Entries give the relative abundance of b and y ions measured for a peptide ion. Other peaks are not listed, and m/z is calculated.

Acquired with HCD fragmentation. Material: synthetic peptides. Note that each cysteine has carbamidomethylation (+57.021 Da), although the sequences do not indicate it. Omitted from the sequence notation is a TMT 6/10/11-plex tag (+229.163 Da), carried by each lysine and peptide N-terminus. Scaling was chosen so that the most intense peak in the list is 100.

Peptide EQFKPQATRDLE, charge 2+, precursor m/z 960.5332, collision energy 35
830.465, 100 "b10++"
929.469, 93 "y8"
991.598, 47 "b4"
359.213, 46 "b1"
772.951, 35 "b9++"
487.271, 31 "b2"
781.430, 28 "y11++"
634.340, 21 "b3"
887.007, 18 "b11++"
1433.795, 18 "y10"
1286.727, 17 "y9"
717.401, 16 "y10++"
644.377, 15 "b7++"
1287.746, 15 "b7"
704.357, 13 "y6"
608.858, 12 "b6++"
1216.709, 11 "b6"
1561.854, 11 "y11"
633.320, 7 "y5"
643.867, 7 "y9++"
694.901, 7 "b8++"
532.273, 6 "y4"
832.416, 4 "y7"

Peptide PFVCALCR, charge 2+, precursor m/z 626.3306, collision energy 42
175.119, 100 "y1"
733.390, 61 "b4"
474.291, 60 "b2"
804.428, 55 "b5"
573.360, 54 "b3"
679.301, 24 "y5"
925.438, 19 "y7"
335.150, 18 "y2"
519.271, 18 "y4"
778.370, 16 "y6"
917.512, 15 "b6"
448.234, 9 "y3"
327.223, 3 "b1"

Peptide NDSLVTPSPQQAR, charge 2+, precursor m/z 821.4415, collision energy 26
459.240, 100 "b2"
758.425, 79 "b5"
783.411, 77 "y7"
859.472, 77 "b6"
1183.643, 76 "y11"
884.458, 71 "y8"
659.356, 43 "b4"
983.527, 36 "y9"
1043.557, 24 "b8"
175.119, 22 "y1"
546.272, 21 "b3"
344.213, 18 "b1"
599.326, 16 "y5"
1096.611, 15 "y10"
1298.670, 14 "y12"
1467.764, 11 "b12"
1268.668, 5 "b10"
1396.727, 5 "b11"
246.156, 4 "y2"
374.215, 4 "y3"
686.358, 3 "y6"

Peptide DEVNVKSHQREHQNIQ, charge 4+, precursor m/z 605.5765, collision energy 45
147.076, 100 "y1"
640.015, 91 "b12+++"
474.240, 88 "b2"
687.351, 61 "b4"
594.328, 60 "b11+++"
572.342, 56 "b6++"
345.197, 52 "b1"
720.715, 50 "b14+++"
573.308, 41 "b3"
615.858, 39 "b7++"
682.701, 35 "b13+++"
551.314, 29 "b10+++"
684.388, 19 "b8++"
786.419, 15 "b5"
260.160, 14 "y2"
748.417, 14 "b9++"
890.989, 12 "b11++"
499.280, 9 "b9+++"
758.410, 8 "b15+++"
959.518, 6 "b12++"

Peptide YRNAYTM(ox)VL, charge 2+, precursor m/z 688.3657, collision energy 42
499.766, 100 "b6++"
449.243, 49 "b5++"
367.711, 25 "b4++"
231.170, 23 "y2"
998.526, 21 "b6"
132.102, 15 "y1"
393.234, 15 "b1"
897.478, 15 "b5"
573.284, 12 "b7++"
734.415, 11 "b4"
549.335, 8 "b2"
663.378, 6 "b3"
479.253, 3 "y4"
713.354, 3 "y6"
983.498, 3 "y8"
492.253, 2 "y8++"
1145.561, 2 "b7"

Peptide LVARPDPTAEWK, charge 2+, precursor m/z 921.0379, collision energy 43
881.541, 100 "b6"
343.254, 81 "b1"
442.323, 54 "b2"
376.276, 39 "y1"
562.355, 28 "y2"
513.360, 27 "b3"
960.535, 20 "y6"
669.461, 16 "b4"
441.274, 8 "b6++"
691.398, 8 "y3"
762.435, 6 "y4"
766.514, 3 "b5"
1172.615, 2 "y8"
1279.721, 2 "b10"